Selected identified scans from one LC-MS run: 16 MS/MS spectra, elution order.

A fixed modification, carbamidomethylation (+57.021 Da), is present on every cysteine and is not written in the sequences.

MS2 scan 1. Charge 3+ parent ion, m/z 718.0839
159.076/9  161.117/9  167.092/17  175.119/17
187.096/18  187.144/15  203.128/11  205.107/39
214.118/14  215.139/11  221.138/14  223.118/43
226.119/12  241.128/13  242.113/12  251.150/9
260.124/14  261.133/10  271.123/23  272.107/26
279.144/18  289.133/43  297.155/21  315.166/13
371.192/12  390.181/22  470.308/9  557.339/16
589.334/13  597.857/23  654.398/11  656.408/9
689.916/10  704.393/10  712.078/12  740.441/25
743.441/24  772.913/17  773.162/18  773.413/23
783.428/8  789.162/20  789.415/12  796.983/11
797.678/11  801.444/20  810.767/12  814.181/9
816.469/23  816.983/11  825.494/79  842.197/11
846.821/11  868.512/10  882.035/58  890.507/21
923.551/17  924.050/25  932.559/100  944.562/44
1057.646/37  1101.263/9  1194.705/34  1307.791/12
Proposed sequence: CKTLGITALHIKLRATGGNK
Match confidence: 0.99
PTMs: only the fixed ones | Monoisotopic mass: 2151.2310 Da | Error: -0.5 ppm | Explained intensity: 54% | Order not fixed by the main ion series: C1-K2, L13-K20
Peaks accounted for:
- y18²⁺, 932.56
- y16²⁺, 825.49
- y17²⁺, 882.04
- y9, 944.56
- b2, 289.13
- y10, 1057.65
- y11, 1194.71
- b2-NH3, 272.11
- y18-NH3²⁺, 924.05
- y14²⁺, 740.44
- b2-H2O, 271.12
- y11²⁺, 597.86
- y8, 816.47
- b3, 390.18
- y18-H2O²⁺, 923.55
- internal-TL-CO, 187.14
- y12, 1307.79
- precursor-H2O³⁺, 712.08
- y16-NH3²⁺, 816.98
- y12²⁺, 654.40
- y15²⁺, 796.98
- internal-TL, 215.14
- y13²⁺, 689.92
- internal-TG, 159.08
- internal-LH, 251.15

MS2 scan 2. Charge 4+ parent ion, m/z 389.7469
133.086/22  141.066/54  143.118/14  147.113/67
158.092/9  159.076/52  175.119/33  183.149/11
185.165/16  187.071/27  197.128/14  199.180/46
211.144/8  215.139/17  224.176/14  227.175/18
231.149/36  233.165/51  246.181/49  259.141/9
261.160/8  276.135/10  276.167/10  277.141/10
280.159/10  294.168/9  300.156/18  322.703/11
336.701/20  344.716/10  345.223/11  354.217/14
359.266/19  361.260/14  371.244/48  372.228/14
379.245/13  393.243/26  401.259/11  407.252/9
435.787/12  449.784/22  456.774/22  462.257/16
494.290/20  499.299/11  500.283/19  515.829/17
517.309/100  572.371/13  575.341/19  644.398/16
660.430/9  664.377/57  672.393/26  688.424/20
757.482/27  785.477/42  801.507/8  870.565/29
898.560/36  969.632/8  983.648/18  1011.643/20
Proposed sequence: GEILIHRPAPIIVK
Match confidence: 0.99
PTMs: none | Monoisotopic mass: 1554.9610 Da | Error: -1.6 ppm | Explained intensity: 19% | Order not fixed by the main ion series: G1-E2, H6-A9, P10-I11
Peaks accounted for:
- y1, 147.11
- a2, 159.08
- y2, 246.18
- b2, 187.07
- b9²⁺, 494.29
- y3, 359.27
- b3, 300.16
- y9²⁺, 515.83
- y10²⁺, 572.37

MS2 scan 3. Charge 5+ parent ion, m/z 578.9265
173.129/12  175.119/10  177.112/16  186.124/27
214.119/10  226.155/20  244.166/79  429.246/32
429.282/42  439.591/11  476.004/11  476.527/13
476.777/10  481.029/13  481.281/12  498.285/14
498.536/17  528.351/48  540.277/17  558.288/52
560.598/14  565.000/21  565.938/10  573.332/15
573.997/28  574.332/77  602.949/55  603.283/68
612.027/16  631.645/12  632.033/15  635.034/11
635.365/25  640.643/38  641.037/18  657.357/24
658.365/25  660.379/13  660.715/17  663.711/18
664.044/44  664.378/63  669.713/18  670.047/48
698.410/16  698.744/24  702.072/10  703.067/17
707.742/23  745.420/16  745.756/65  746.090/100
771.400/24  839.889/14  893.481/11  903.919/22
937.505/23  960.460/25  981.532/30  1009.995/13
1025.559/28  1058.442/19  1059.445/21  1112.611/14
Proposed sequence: IARIAREAGVERFIHLSSLNVEANPK
Match confidence: 0.90
PTMs: none | Monoisotopic mass: 2889.5937 Da | Error: +0.8 ppm | Explained intensity: 19% | Order not fixed by the main ion series: I1-H15, L16-S18, A23-N24, P25-K26
Peaks accounted for:
- y2, 244.17
- y5, 558.29
- y4, 429.25
- b15³⁺, 574.00
- y6, 657.36
- y7, 771.40
- y2-H2O, 226.16
- b18³⁺, 669.71
- y5-H2O, 540.28
- b20³⁺, 745.42

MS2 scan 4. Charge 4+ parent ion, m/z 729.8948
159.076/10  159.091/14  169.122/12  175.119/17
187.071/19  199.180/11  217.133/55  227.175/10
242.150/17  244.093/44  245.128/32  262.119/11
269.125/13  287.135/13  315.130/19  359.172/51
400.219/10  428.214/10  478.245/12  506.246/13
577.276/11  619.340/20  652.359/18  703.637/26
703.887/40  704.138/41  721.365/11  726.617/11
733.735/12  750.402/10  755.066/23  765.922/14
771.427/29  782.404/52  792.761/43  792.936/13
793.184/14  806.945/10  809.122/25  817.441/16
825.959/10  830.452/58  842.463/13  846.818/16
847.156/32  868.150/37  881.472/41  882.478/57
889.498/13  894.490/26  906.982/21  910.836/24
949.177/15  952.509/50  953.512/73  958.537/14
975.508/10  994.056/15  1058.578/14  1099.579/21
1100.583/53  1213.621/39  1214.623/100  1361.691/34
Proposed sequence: ADGALLLM(+15.99)EAKKENIALQLEAAFRER
Match confidence: 0.99
PTMs: oxidation on M8 | Monoisotopic mass: 2915.5539 Da | Error: -1.3 ppm | Explained intensity: 25% | Order not fixed by the main ion series: K12-E13, N14-I15, A16-E25
Peaks accounted for:
- b3, 244.09
- y20³⁺, 792.76
- y22³⁺, 868.15
- y15²⁺, 894.49
- y24³⁺, 910.84
- y19³⁺, 755.07
- b4, 315.13
- b2, 187.07
- y11²⁺, 652.36
- y1, 175.12
- internal-GAL, 242.15
- y25³⁺, 949.18
- y17²⁺, 994.06
- y13²⁺, 765.92
- y18²⁺, 1058.58
- y16²⁺, 958.54
- y2-NH3, 287.14
- a5, 400.22
- b5, 428.21
- a2, 159.08

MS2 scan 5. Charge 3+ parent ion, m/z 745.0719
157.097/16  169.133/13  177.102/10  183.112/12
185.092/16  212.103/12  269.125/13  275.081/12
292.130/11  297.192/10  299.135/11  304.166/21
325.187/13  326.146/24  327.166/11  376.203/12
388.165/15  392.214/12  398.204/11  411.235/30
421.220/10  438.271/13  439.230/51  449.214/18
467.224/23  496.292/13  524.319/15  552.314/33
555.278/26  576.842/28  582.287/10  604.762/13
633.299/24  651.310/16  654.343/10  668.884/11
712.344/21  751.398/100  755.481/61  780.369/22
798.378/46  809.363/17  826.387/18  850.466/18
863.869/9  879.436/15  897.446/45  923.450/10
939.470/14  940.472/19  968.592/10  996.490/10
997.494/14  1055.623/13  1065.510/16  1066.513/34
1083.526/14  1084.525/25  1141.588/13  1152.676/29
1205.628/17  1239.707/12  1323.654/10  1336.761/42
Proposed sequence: HDLTPSFVPSPSNVPVWIIK
Match confidence: 0.90
PTMs: none | Monoisotopic mass: 2232.1943 Da | Error: -0.2 ppm | Explained intensity: 40% | Order not fixed by the main ion series: H1-T4, P5-S6, N13-V14, P15-K20
Peaks accounted for:
- y6, 755.48
- a4, 439.23
- b7, 798.38
- b8, 897.45
- y12, 1336.76
- y10, 1152.68
- y10²⁺, 576.84
- b6-H2O, 633.30
- b4, 467.22
- b7-H2O, 780.37
- b4-H2O, 449.21
- b6, 651.31
- b8-H2O, 879.44
- internal-PVWI, 496.29
- y9, 1055.62
- y11, 1239.71
- internal-PSNV, 398.20
- internal-PSN, 299.14
- y12²⁺, 668.88
- internal-PSPSNV, 582.29
- y8, 968.59

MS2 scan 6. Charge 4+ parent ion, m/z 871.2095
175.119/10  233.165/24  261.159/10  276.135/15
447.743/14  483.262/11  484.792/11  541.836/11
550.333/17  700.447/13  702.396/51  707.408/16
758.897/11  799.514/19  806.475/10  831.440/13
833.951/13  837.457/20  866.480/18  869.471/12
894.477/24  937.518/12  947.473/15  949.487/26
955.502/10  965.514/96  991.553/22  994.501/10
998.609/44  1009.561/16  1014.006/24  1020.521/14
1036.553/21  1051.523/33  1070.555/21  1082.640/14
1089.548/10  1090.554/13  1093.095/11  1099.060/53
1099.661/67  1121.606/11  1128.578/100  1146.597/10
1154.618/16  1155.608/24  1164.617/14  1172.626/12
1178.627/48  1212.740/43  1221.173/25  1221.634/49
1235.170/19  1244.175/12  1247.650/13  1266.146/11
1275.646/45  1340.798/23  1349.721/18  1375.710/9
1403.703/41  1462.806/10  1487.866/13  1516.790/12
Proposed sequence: EPGKTLVVGAGYIGLECAGFLKGLGYEPTVMVR
Match confidence: 0.99
PTMs: only the fixed ones | Monoisotopic mass: 3480.8149 Da | Error: -1.7 ppm | Explained intensity: 35% | Order not fixed by the main ion series: E1-G11, G19-F20, P28-V32
Peaks accounted for:
- y20²⁺, 1099.06
- y6, 702.40
- y11, 1221.63
- y9, 1051.52
- y17²⁺, 949.49
- y21²⁺, 1155.61
- y18²⁺, 1014.01
- b11-H2O, 991.55
- y19²⁺, 1070.56
- y12, 1349.72
- b7-H2O, 707.41
- b12-H2O, 1154.62
- b11, 1009.56
- internal-AGF, 276.14
- y10, 1164.62
- y15²⁺, 833.95
- y7, 831.44
- y20-NH3²⁺, 1090.55
- b12, 1172.63
- y16²⁺, 869.47
- y10-H2O, 1146.60
- y8, 994.50
- y1, 175.12
- y13, 1462.81
- b8-H2O, 806.48

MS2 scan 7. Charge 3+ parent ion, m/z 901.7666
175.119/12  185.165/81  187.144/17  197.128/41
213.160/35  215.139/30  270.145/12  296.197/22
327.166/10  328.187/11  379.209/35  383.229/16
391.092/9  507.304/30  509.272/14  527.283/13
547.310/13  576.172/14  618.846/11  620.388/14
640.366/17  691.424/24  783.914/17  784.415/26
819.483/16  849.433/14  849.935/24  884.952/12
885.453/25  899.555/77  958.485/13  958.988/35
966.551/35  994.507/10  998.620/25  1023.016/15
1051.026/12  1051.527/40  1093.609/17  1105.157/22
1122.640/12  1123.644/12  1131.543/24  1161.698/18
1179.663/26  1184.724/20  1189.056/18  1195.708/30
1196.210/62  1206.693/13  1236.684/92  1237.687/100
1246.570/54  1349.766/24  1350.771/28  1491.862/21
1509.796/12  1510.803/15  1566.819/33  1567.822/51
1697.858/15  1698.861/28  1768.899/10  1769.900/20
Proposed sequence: IVDDCGGAFAMGCIGGGVFQAIKGFR
Match confidence: 0.99
PTMs: only the fixed ones | Monoisotopic mass: 2702.2767 Da | Error: +0.5 ppm | Explained intensity: 56% | Order not fixed by the main ion series: I1-V2, D4-C5, G6-A8, G17-V18, G24-F25
Peaks accounted for:
- y12 13C, 1237.69
- y12, 1236.68
- a2, 185.17
- y15 13C, 1567.82
- b2, 213.16
- y8, 966.55
- y3, 379.21
- y15, 1566.82
- y4, 507.30
- y16 13C, 1698.86
- y13 13C, 1350.77
- y11, 1179.66
- y15²⁺ 13C, 784.42
- y17²⁺ 13C, 885.45
- y13, 1349.77
- y6, 691.42
- y16²⁺ 13C, 849.94
- y17 13C, 1769.90
- y15²⁺, 783.91
- y7, 819.48
- y14 13C, 1510.80
- y16, 1697.86
- y5, 620.39
- y16²⁺, 849.43
- y18²⁺, 958.49
- y10 13C, 1123.64
- y17²⁺, 884.95
- y10, 1122.64
- y1, 175.12
- y14, 1509.80
- y21²⁺, 1051.03
- y12²⁺, 618.85
- b3, 328.19
- y17, 1768.90
- internal-DDC, 391.09

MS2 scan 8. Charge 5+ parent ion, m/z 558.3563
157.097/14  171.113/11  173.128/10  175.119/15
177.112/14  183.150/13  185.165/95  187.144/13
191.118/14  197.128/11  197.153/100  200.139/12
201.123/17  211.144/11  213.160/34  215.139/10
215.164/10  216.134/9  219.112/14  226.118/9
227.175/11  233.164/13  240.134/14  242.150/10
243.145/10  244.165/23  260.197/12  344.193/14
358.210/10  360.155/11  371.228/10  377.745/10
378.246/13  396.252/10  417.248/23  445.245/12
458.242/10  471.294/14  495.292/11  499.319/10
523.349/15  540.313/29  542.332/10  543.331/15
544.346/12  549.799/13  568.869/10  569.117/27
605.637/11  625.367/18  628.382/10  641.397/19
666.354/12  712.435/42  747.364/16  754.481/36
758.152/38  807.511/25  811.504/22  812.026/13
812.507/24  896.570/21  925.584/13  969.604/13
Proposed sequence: VIGVFPAAKLGILAIKQVSKPIANVIK
Match confidence: 0.90
PTMs: none | Monoisotopic mass: 2786.7514 Da | Error: -2.2 ppm | Explained intensity: 28% | Order not fixed by the main ion series: V1-I2, G3-F5, P6-L10, G11-V18, S19-K20, P21-I22, A23-V25, I26-K27
Peaks accounted for:
- a2, 185.17
- y22³⁺, 758.15
- y7, 754.48
- b2, 213.16
- internal-IGVF, 417.25
- y17²⁺, 896.57
- internal-PAA, 240.13
- y9, 969.60
- y5, 544.35
- y2, 260.20
- internal-PIANV, 495.29
- y7²⁺, 377.75
Another precursor seems to contribute: AQDSVFVIVAVAINPK (3+), giving y2 244.17, y3 358.21, y4 471.29, y5 542.33, y6 641.40, y7 712.44, b7 747.36, y8 811.50

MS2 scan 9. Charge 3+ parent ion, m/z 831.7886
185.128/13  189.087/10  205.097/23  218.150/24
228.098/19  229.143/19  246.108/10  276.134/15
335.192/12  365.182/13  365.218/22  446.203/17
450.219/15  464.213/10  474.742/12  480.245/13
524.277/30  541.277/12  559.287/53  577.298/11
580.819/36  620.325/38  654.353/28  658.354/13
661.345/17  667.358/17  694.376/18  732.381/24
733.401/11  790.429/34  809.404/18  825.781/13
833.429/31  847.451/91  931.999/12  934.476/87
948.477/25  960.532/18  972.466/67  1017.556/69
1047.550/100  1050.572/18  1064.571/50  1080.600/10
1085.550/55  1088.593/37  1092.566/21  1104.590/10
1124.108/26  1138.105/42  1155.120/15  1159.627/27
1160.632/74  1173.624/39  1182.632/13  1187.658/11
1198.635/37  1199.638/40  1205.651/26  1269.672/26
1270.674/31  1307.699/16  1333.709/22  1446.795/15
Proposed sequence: IATDTSLRYAIQLITTANLVCR
Match confidence: 0.90
PTMs: only the fixed ones | Monoisotopic mass: 2492.3421 Da | Error: +0.8 ppm | Explained intensity: 27% | Order not fixed by the main ion series: I1-A2, D4-A10, N18-R22
Peaks accounted for:
- y9, 1047.55
- y8, 934.48
- a10, 1064.57
- y7, 833.43
- b11, 1205.65
- y6, 732.38
- b12, 1333.71
- b10, 1092.57
- y5, 661.35
- b12²⁺, 667.36
- y20²⁺, 1155.12
- b13, 1446.80
- precursor-H2O³⁺, 825.78
- b12-H2O²⁺, 658.35
- b2, 185.13
- y19²⁺, 1104.59

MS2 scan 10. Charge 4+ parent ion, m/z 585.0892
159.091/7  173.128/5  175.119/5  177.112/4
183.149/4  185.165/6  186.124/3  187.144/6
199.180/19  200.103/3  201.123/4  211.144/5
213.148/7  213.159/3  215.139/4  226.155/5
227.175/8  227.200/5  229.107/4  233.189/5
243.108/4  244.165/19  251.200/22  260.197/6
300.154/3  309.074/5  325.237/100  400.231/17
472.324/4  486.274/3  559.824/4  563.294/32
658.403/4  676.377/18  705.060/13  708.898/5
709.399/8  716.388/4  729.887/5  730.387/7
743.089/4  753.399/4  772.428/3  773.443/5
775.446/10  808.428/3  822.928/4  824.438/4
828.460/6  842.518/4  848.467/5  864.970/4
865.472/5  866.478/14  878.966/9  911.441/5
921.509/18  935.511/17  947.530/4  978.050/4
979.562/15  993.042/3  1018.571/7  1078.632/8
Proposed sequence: GKLPIVNQAGELVAMIARTDLK
Match confidence: 0.90
PTMs: none | Monoisotopic mass: 2336.3250 Da | Error: +1.2 ppm | Explained intensity: 5% | Order not fixed by the main ion series: G1-K2, L3-V6, N7-A9, G10-V13, M15-D20, L21-K22
Peaks accounted for:
- y9, 1018.57
- y2, 260.20
- y16²⁺, 865.47
- y13²⁺, 708.90
- y8, 947.53
- b2, 186.12
Another precursor seems to contribute: IPMPNLSLIVLYGPAR (3+), giving y1 175.12, b2 211.14, y4 400.23, y5 563.29, y6 676.38, b7 753.40, y7 775.45, b8 866.48, b9 979.56, b10 1078.63

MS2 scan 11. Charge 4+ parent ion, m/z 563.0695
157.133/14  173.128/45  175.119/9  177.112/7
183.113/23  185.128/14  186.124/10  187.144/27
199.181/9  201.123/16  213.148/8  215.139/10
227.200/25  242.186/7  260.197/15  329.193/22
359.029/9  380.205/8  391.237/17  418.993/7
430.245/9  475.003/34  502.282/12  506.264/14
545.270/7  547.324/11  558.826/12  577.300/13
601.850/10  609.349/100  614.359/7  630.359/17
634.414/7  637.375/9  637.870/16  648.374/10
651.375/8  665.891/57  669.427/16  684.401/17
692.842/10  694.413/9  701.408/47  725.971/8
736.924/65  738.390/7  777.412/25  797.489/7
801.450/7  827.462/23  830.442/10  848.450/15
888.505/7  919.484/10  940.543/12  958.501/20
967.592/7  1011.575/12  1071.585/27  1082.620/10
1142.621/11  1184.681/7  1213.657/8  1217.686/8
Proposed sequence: SLKFATEAAITILRIDDMIK
Match confidence: 0.99
PTMs: none | Monoisotopic mass: 2248.2501 Da | Error: -0.5 ppm | Explained intensity: 58% | Order not fixed by the main ion series: S1-L2, K3-A5, L13-D16, I19-K20
Peaks accounted for:
- y10²⁺, 609.35
- y13²⁺, 736.92
- y11²⁺, 665.89
- y12²⁺, 701.41
- a2, 173.13
- internal-IT-CO, 187.14
- b7, 777.41
- b2-H2O, 183.11
- b6-H2O, 630.36
- y3, 391.24
- b2, 201.12
- b8, 848.45
- y2, 260.20
- y4, 506.26
- internal-AI, 185.13
- internal-AI-CO, 157.13
- y9²⁺, 558.83
- y8²⁺, 502.28
- b5, 547.32
- internal-IT, 215.14
- b8-H2O, 830.44
- b6, 648.37
- b9, 919.48
- b7-H2O²⁺, 380.21
- y10, 1217.69
- y2-H2O, 242.19
- y14²⁺, 801.45

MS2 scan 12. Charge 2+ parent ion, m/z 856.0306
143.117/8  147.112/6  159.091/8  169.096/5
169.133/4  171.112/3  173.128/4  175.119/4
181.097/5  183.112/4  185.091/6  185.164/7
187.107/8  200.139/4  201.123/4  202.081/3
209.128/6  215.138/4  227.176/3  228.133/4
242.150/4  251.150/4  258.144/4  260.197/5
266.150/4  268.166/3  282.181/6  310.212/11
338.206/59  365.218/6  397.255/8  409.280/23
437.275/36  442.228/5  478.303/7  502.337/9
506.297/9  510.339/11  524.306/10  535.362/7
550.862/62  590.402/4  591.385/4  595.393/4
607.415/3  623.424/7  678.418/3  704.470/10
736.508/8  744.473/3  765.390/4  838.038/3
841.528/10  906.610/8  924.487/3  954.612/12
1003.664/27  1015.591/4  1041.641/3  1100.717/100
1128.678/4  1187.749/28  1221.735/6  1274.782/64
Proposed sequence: (-17.03)-QLLVSSPPAVLILHLK
Match confidence: 0.99
PTMs: cyclisation to pyroglutamate on the N-terminus | Monoisotopic mass: 1710.0444 Da | Error: +1.3 ppm | Explained intensity: 78% | Order not fixed by the main ion series: Q1-L3, A9-V10
Peaks accounted for:
- y10, 1100.72
- y12, 1274.78
- y10²⁺, 550.86
- b3, 338.21
- b4, 437.28
- y11, 1187.75
- y9, 1003.66
- a4, 409.28
- y4, 510.34
- a3, 310.21
- b5, 524.31
- b5-H2O, 506.30
- y9²⁺, 502.34
- internal-AV-CO, 143.12
- y3, 397.26
- internal-VS, 187.11
- y6, 736.51
- y8, 906.61
- y5, 623.42
- internal-PPAVL, 478.30
- internal-SP, 185.09
- y1, 147.11
- internal-PPAV, 365.22
- internal-PA, 169.10
- y2, 260.20
- internal-PPA, 266.15
- internal-PPAVLI, 591.39
- internal-LH, 251.15
- internal-AV, 171.11
- y13-H2O²⁺, 678.42
- internal-LL, 227.18
- internal-PAV, 268.17
- internal-PAVLIL, 607.42

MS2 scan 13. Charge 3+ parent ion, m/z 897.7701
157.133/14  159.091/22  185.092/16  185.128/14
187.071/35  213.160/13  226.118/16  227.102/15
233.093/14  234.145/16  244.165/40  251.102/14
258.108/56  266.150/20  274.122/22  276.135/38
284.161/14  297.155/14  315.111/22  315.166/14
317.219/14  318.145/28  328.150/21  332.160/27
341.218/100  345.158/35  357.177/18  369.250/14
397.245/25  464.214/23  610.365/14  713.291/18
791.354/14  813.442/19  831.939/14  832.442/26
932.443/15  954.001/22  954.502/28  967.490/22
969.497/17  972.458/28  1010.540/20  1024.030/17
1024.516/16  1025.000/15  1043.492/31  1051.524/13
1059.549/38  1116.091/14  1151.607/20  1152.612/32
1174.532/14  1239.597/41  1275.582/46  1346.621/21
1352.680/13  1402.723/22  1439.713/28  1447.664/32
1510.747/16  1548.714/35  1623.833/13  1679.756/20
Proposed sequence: GEAICLAIALMTTATMASCDHGVVAK
Match confidence: 0.99
PTMs: only the fixed ones | Monoisotopic mass: 2690.2900 Da | Error: -0.6 ppm | Explained intensity: 28% | Order not fixed by the main ion series: G1-E2, I4-I8, A9-L10, S18-D20, H21-V23, V24-K26
Peaks accounted for:
- b3, 258.11
- y12, 1275.58
- y15, 1548.71
- b2, 187.07
- internal-AIC, 345.16
- y14, 1447.66
- y10, 1043.49
- y9, 972.46
- y13, 1346.62
- y16, 1679.76
- y18²⁺, 932.44
- y6, 610.37
- y11, 1174.53
- internal-LAIA, 369.25
- y3, 317.22

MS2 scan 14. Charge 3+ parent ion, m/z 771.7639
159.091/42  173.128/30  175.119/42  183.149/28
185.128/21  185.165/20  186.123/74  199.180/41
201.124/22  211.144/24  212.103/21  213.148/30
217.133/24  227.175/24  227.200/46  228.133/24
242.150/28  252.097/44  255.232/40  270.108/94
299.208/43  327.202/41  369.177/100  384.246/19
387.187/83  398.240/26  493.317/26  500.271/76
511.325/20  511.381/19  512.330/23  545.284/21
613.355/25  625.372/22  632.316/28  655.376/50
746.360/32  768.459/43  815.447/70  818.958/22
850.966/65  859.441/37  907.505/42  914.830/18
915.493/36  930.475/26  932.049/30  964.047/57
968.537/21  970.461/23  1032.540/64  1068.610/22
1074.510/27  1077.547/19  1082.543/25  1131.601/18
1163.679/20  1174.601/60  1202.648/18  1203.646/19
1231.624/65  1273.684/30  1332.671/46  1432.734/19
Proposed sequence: (+42.01)-ASSVILAGLSVAAVGFAGKHLM(+15.99)R
Match confidence: 0.90
PTMs: acetylation on the N-terminus and oxidation on M22 | Monoisotopic mass: 2312.2675 Da | Error: +1.0 ppm | Explained intensity: 39% | Order not fixed by the main ion series: A1-V4, G8-V11, G15-M22
Peaks accounted for:
- b4-H2O, 369.18
- b3-H2O, 270.11
- b4, 387.19
- b5, 500.27
- y16²⁺, 815.45
- y17²⁺, 850.97
- y9, 1032.54
- y19²⁺, 964.05
- y18²⁺, 907.51
- y1, 175.12
- y12, 1273.68
- y19-CH4SO²⁺, 932.05
- internal-LAG, 242.15
- b6, 613.36
- internal-AVG, 228.13
- y9-CH4SO, 968.54
- y11 13C, 1203.65
- y10, 1131.60
- y11, 1202.65

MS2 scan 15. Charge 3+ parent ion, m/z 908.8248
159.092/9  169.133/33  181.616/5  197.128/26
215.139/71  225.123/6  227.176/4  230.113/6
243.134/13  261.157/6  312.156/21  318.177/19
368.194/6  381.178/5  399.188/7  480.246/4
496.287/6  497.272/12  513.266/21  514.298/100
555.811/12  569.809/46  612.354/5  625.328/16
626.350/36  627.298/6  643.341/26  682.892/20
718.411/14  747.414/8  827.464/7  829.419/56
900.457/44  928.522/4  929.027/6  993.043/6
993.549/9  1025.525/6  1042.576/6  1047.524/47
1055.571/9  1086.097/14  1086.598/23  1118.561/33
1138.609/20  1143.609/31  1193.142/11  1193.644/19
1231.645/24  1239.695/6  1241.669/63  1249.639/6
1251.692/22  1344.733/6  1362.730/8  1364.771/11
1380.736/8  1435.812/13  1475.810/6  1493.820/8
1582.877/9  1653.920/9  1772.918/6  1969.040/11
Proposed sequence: EIPVDSVEIRELILAFAWEPVGNK
Match confidence: 0.95
PTMs: none | Monoisotopic mass: 2723.4534 Da | Error: -0.3 ppm | Explained intensity: 79% | Order not fixed by the main ion series: E1-I2, I9-R10, E11-L12, P20-V21, N23-K24
Peaks accounted for:
- y5, 514.30
- a2, 215.14
- y22²⁺, 1241.67
- y7, 829.42
- y9, 1047.52
- b10²⁺, 569.81
- y8, 900.46
- internal-PV-CO, 169.13
- y10, 1118.56
- y20²⁺, 1143.61
- internal-PV, 197.13
- y6, 643.34
- y11, 1231.65
- y19²⁺ 13C, 1086.60
- internal-PVD, 312.16
- b10, 1138.61
- y21²⁺ 13C, 1193.64
- y3, 318.18
- y6-H2O, 625.33
- y19²⁺, 1086.10
- b2, 243.13
- y5-NH3, 497.27
- y21²⁺, 1193.14
- y17²⁺ 13C, 993.55
- Imm-W, 159.09
- b12-H2O, 1362.73
- b12, 1380.74
- b13, 1493.82
- b13²⁺, 747.41
- internal-PVDS, 399.19
- b11-H2O, 1249.64
- y16²⁺ 13C, 929.03
- internal-PVDSVE, 627.30
- b13-H2O, 1475.81
- y18²⁺, 1042.58
- y12, 1344.73
- y2, 261.16
- b2-H2O, 225.12
- internal-PVGN, 368.19
- y17²⁺, 993.04
- y16²⁺, 928.52
- internal-LI, 227.18

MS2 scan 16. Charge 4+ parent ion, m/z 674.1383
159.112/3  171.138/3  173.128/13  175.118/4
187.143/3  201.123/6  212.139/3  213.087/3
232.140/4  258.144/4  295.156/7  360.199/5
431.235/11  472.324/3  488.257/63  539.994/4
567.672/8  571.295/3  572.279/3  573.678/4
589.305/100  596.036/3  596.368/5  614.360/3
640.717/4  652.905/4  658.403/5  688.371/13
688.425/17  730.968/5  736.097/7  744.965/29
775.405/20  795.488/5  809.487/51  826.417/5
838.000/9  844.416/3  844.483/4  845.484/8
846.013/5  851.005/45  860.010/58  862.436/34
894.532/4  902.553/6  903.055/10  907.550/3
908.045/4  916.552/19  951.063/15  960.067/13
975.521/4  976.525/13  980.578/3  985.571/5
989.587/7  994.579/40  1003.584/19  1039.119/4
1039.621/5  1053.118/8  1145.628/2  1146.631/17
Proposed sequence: LPAEERRLLLLAIETLSSVTGAQGR
Match confidence: 0.99
PTMs: none | Monoisotopic mass: 2692.5236 Da | Error: +0.2 ppm | Explained intensity: 80% | Order not fixed by the main ion series: L1-L10
Peaks accounted for:
- y6, 589.31
- y5, 488.26
- b15²⁺, 860.01
- b14²⁺, 809.49
- b15-H2O²⁺, 851.01
- b18-H2O²⁺, 994.58
- y9, 862.44
- b13²⁺, 744.97
- y8, 775.41
- b18²⁺, 1003.58
- b16²⁺, 916.55
- b12²⁺, 688.43
- b17-H2O²⁺, 951.06
- y7, 688.37
- b17²⁺, 960.07
- internal-LS-CO, 173.13
- y4, 431.24
- b19²⁺, 1053.12
- b20³⁺, 736.10
- y6²⁺, 295.16
- internal-LS, 201.12
- y3, 360.20
- b10²⁺, 596.37
- y10, 975.52
- b16-NH3²⁺, 908.05
- internal-VTG, 258.14
- b15³⁺, 573.68
- b14³⁺, 539.99
- y2, 232.14
- b11²⁺, 652.91
- y1, 175.12
- y6-H2O, 571.30
- y6-NH3, 572.28
- b16-H2O²⁺, 907.55

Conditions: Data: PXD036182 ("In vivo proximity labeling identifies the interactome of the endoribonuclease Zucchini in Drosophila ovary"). The specimen is from Drosophila melanogaster. Ovaries lysed in SDS, acetone precipitated, urea denatured, reduced, alkylated, trypsin digested; biotinylated peptides enriched on streptavidin beads and eluted with acetonitrile/TFA; label-free LC-MS/MS on Orbitrap Eclipse. Recorded for this sample: material: ovary; genotype: transgenic Zucchini-TurboID; treatment: bait: Zucchini-TurboID; extract: streptavidin-enriched biotinylated peptides. Proteolysis was carried out with trypsin. The instrument in this experiment was Orbitrap Eclipse; ions were fragmented by HCD.